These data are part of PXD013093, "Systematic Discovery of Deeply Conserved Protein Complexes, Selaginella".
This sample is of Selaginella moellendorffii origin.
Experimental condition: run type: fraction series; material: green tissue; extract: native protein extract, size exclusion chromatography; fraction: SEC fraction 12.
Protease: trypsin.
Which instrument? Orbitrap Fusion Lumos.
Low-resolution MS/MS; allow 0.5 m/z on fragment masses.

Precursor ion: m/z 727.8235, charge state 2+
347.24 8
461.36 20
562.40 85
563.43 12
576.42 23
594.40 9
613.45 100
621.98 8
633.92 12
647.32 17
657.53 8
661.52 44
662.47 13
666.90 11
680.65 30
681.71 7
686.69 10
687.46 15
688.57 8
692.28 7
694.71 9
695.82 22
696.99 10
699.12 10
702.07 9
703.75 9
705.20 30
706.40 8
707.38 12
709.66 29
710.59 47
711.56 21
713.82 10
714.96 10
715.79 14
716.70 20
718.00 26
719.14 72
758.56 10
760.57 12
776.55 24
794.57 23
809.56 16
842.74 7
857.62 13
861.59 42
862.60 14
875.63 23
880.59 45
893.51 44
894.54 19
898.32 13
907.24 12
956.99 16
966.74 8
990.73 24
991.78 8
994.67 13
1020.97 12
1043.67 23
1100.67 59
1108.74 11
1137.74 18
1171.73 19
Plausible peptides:
  STEFEEAVTNGDR 99%
Theoretical neutral mass: 1453.6321 Da | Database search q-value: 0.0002
Marked peaks:
y3: 347.24
y4: 461.36
y5: 562.40
y5 iso1: 563.43
b5-H2O: 576.42
b5: 594.40
y11^2+: 633.92
y6: 661.52
y6 iso1: 662.47
precursor-H2O^2+: 719.14
b7-H2O: 776.55
b7: 794.57
y8: 861.59
y8 iso1: 862.60
b8-H2O: 875.63
b8: 893.51
b8 iso1: 894.54
y9: 990.73
y9 iso1: 991.78
b9: 994.67
b10: 1108.74
y10: 1137.74